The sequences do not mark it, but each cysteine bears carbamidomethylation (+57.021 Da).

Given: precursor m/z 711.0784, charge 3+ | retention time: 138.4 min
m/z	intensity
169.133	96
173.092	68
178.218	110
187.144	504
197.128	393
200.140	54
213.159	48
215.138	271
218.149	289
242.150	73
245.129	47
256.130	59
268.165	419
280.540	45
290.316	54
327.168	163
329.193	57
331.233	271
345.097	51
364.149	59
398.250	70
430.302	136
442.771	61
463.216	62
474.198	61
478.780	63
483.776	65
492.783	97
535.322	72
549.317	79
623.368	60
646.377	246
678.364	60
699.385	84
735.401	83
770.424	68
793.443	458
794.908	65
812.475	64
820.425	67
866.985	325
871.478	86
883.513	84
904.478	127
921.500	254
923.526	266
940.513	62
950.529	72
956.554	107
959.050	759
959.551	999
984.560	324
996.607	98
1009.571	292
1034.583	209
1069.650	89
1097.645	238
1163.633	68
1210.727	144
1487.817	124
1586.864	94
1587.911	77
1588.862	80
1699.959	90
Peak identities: 218.15 (y2) | 331.23 (y3) | 430.30 (y4) | 646.38 (y6) | 793.44 (y7) | 921.50 (y8) | 1034.58 (y9) | 866.99 (y15^2+) | 923.53 (y16^2+) | 959.05 (y17^2+) | 1009.57 (y18^2+) | 215.14 (b2) | 984.56 (b9) | 492.78 (b9^2+) | 1097.65 (b10) | 1210.73 (b11) | 200.14 (y2-H2O) | 904.48 (y8-NH3) | 950.53 (y17-NH3^2+) | 197.13 (b2-H2O) | 268.17 (b3-H2O) | 483.78 (b9-H2O^2+) | 187.14 (a2) | 1069.65 (a10) | 173.09 (int TA) | 213.16 (int VL) | 242.15 (int LQ) | 364.15 (int FSE) | 398.25 (int ALGR) | 463.22 (int FSEV) | 959.55 (y17^2+ isotope)
Possible sequences:
1. LTALGRPQFLLQFSEVLAK (0.99)
Elemental formula: C100H163N25O26; Monoisotopic mass: 2130.2201 Da; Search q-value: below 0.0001; Protein: Proline dehydrogenase 1, mitochondrial (PRODH, O43272); Precursor neutral mass: 2130.213 Da; Order not fixed by the main ion series: G5-F9, S14-E15, A18-K19

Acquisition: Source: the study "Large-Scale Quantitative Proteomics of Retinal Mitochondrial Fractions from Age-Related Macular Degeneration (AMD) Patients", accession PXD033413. The sample under study is from Homo sapiens. Protease: trypsin. Spectra from Orbitrap Fusion Lumos.